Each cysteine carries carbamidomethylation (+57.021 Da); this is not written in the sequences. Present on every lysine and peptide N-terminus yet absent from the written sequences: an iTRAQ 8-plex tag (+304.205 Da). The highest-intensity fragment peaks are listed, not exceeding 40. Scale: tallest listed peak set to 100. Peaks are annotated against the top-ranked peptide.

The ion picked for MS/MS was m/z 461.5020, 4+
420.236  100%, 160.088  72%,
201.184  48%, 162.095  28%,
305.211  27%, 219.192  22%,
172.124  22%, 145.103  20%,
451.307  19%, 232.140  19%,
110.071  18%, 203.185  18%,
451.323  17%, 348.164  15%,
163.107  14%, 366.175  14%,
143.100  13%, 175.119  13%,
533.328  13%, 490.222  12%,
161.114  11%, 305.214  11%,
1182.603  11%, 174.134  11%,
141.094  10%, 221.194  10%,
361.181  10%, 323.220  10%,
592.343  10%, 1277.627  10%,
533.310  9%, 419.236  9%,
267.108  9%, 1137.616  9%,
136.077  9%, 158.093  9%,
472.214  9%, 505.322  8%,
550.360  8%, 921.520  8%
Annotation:
175.12	y(1) +R
232.14	y(2) +G
361.18	y(3) +E
490.22	y(4) +E
1182.60	y(7) +EMK
420.24	b(1) +D
533.33	b(2) +L
158.09	y(1)-NH3
472.21	y(4)-H2O
505.32	a(2)
305.21	intact tag
Match: DLQEMKEEGR
Estimated confidence: 0.99
Modifications: only the fixed ones; Theoretical neutral mass: 1841.9767 Da; Precursor error: +1.2 ppm; Explained intensity: 32%; Cleavages seen: 7 of 9; Observed mass: 1841.979 Da; Stretches of unproven order: E4-K6

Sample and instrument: Origin (species): Mus musculus. The sample: material: cultured fibroblast cells; time: 24 h treatment; medium: DMEM with 10% fetal bovine serum; mixed in run: normal NIH-3T3 and Ras-transformed NIH-3T3 cells treated with vehicle (DMSO), geldanamycin, PU-H71 or pochoxime A. Digestion was done with trypsin. Spectra were acquired on TripleTOF 5600.